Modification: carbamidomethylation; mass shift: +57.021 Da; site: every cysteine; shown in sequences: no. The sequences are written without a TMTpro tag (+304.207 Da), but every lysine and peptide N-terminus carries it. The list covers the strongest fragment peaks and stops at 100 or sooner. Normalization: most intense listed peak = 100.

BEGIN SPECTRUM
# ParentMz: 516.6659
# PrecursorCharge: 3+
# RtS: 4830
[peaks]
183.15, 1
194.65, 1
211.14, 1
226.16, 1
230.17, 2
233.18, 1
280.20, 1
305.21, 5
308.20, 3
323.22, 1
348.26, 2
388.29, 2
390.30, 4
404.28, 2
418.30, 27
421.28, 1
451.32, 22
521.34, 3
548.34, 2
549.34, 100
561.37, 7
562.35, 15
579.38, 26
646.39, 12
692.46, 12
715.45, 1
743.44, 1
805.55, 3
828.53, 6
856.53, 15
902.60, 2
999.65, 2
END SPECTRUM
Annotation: y1 (451.32), y1(2+) (226.16), y2 (579.38), y3 (692.46), y4 (805.55), y5 (902.60), y6 (999.65), b1 (418.30), b2 (549.34), b3 (646.39), b4 (743.44), b5 (856.53), y2-18 (561.37), y2-17 (562.35), a1 (390.30), a2 (521.34), a4 (715.45), a5 (828.53), int PL-28 (183.15), int PL (211.14), int PPL (308.20), int PPLI (421.28), intact tag (305.21)
Best match: LMPPLIQK
Chance of being right: 0.99
Mods: only the fixed ones
Calculated monoisotopic mass: 1546.9766 Da
Precursor mass error: -0.5 ppm
Intensity explained: 95%
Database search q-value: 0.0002

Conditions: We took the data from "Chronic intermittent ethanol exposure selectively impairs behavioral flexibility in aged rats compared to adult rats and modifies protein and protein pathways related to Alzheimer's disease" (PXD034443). Source species: Rattus norvegicus. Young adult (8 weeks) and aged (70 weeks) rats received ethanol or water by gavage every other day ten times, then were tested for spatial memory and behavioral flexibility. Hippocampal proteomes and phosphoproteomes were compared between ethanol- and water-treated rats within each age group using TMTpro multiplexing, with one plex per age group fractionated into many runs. The sample: material: hippocampus; time: aged (70 weeks old at start); tmt mix: ethanol gavage and water gavage rats; fraction: 1. The protease used was trypsin. Mass spectrometer: Q Exactive HF.